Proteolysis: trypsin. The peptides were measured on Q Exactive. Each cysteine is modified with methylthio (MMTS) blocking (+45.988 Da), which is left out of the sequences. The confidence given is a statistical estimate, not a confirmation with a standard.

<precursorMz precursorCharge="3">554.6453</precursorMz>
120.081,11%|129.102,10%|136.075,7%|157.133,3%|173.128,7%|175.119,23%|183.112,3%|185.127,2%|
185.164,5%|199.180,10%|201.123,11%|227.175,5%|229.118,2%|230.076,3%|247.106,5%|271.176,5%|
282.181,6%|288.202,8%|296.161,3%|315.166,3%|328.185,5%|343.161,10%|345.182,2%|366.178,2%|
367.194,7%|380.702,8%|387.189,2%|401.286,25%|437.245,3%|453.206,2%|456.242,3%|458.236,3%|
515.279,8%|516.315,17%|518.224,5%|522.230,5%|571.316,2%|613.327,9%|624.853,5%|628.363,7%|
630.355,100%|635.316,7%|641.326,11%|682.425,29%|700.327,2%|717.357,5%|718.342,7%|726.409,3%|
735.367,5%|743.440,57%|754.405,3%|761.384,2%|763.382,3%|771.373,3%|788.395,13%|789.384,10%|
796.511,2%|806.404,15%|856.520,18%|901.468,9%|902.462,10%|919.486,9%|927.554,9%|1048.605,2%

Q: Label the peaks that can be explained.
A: 175.119 (y1), 288.202 (y2), 401.286 (y3), 516.315 (y4), 630.355 (y5), 743.440 (y6), 856.520 (y7), 927.554 (y8), 735.367 (b6), 806.404 (b7), 919.486 (b8), 271.176 (y2-NH3), 613.327 (y5-NH3), 726.409 (y6-NH3), 518.224 (b4-NH3), 717.357 (b6-H2O), 718.342 (b6-NH3), 788.395 (b7-H2O), 789.384 (b7-NH3), 901.468 (b8-H2O), 902.462 (b8-NH3), 157.133 (internal LA-CO), 173.128 (internal SL-CO), 183.112 (internal SL-H2O), 185.127 (internal LA), 199.180 (internal LI-CO), 201.123 (internal SL), 227.175 (internal LI), 229.118 (internal DL), 230.076 (internal ND), 343.161 (internal IND), 387.189 (internal DSLA), 456.242 (internal LIND), 136.075 (imm. Y)

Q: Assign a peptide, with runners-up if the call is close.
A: QYKDSLALINDLLR
Certainty: near certain
Could also be: none close

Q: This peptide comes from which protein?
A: 26S proteasome regulatory subunit RPN6 (RPN6, Q12377), residues 150 to 163.

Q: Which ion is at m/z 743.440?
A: m/z 743.440 corresponds to y6, i.e. the last 6 residues (INDLLR), charge 1+.

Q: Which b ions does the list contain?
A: b6, b7 and b8.